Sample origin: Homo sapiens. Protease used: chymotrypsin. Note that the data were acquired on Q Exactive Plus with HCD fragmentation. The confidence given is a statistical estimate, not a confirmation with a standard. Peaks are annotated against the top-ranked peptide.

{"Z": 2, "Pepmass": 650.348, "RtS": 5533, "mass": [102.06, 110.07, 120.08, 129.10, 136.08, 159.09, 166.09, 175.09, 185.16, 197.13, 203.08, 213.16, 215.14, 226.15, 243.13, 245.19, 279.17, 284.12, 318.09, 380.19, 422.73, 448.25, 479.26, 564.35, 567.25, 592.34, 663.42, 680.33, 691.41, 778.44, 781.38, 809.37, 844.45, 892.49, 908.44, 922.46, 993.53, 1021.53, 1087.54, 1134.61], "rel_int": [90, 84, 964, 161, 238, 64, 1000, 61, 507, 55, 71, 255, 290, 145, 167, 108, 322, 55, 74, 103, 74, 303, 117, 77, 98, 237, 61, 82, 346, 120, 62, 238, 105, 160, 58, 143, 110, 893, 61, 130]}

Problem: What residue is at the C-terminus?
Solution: Phenylalanine, written F.

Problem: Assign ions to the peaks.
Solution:
102.06 → imm. E
110.07 → imm. H
120.08 → imm. F
166.09 → y1
185.16 → a2
213.16 → b2
215.14 → internal LE-CO
243.13 → internal LE
279.17 → y2
380.19 → internal LEH
479.26 → internal VLEH
564.35 → a5
592.34 → b5
663.42 → a6
691.41 → b6
778.44 → b7
892.49 → b9
993.53 → a10
1021.53 → b10
1087.54 → y10
1134.61 → b11

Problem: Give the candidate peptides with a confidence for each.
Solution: LVLEHVSGGELF
ID confidence: 0.99

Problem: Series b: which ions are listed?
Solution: b2, b5, b6, b7, b9, b10 and b11.

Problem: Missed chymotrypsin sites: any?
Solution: 3 left uncut: after L1, L3 and L11.

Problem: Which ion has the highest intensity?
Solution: Ion: y1. m/z: 166.09. Corresponds to the last residue (F), charge 1+.